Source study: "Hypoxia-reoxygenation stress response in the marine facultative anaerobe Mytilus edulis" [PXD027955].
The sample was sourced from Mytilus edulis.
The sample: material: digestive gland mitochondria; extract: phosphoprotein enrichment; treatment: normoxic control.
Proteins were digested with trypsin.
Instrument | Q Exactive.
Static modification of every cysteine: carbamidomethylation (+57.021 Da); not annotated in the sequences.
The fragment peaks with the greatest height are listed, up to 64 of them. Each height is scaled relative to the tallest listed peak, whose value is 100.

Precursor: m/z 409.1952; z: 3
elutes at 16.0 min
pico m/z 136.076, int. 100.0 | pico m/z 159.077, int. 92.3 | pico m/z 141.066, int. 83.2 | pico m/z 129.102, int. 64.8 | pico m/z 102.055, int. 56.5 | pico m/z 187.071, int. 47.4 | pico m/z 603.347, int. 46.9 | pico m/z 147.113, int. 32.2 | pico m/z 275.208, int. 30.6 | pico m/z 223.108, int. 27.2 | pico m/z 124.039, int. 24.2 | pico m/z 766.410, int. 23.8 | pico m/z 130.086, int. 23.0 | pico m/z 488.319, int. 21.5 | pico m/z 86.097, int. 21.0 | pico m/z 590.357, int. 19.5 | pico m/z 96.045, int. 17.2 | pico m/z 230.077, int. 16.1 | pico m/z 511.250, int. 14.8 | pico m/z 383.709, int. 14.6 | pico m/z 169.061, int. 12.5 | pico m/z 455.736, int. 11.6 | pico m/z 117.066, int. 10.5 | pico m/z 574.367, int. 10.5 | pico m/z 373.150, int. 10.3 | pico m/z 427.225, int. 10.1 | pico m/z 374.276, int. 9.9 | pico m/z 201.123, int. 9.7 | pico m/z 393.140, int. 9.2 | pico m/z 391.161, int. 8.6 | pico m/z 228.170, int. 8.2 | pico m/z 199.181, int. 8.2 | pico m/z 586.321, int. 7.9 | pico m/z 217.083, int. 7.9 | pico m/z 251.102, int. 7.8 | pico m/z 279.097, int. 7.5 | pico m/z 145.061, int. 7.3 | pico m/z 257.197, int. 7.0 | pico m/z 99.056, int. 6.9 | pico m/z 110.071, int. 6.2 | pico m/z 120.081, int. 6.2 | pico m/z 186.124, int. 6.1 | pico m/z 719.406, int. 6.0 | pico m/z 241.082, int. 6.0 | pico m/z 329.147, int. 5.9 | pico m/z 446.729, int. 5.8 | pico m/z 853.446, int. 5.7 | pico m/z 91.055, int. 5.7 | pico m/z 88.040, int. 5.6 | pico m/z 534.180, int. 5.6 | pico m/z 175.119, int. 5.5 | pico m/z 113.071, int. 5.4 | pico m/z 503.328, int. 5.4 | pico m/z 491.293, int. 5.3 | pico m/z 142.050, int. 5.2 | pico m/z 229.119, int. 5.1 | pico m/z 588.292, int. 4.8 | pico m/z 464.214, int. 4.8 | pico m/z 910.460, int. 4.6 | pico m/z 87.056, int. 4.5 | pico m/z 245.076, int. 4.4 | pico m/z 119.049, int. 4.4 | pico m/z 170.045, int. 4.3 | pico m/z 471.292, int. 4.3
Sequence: GEEGSYDNVKK 0.99
Elemental formula: C51H80N14O21 | Monoisotopic mass: 1224.5622 Da | Mass error: +1.2 ppm | Cleavages seen: 9 of 10 | From protein: SLC13A2_3_5 (MEDL_1255, A0A8S3PP97) | Organism: Mytilus edulis | Measured neutral mass: 1224.564 Da
Assigned peaks:
immonium N	87.056
immonium D	88.040
immonium E	102.055
internal-GS-CO	117.066
y1-H2O	129.102
y1-NH3	130.086
immonium Y	136.076
internal-GS	145.061
y1	147.113
a2	159.077
b2-H2O	169.061
b2	187.071
internal-SY-CO	223.108
internal-VK	228.170
internal-DN	230.077
internal-SY	251.102
y2-H2O	257.197
y2	275.208
internal-YD	279.097
internal-DNV	329.147
y3	374.276
y6 2+	383.709
internal-YDN	393.140
y7 2+	427.225
y8-H2O 2+	446.729
y8 2+	455.736
y4-NH3	471.292
y4	488.319
y9-H2O 2+	511.250
y5-NH3	586.321
y5	603.347
y6	766.410
y7	853.446
y8	910.460